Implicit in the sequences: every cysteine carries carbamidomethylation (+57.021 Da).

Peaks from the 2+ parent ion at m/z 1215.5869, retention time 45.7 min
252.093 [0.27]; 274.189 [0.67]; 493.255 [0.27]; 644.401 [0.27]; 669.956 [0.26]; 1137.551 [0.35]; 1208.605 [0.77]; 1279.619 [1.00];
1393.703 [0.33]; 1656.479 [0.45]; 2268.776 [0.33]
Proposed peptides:
1. FAIPMGCNFIAASFIQSADDVR 60%
Neutral mass: 2429.159 Da
What each peak is:
y2	274.189
y10	1137.551
y11	1208.605
y12	1279.619

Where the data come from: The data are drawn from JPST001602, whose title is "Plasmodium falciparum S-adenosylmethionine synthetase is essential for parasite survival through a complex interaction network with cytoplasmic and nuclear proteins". Recorded for this sample: organism: Plasmodium falciparum; strain: NF54; extract: streptavidin pull-down of biotinylated proteins; method: nanoLC-MS/MS Orbitrap Exploris 480 DDA positive mode. The proteins had been digested by trypsin. Ions fragmented via HCD.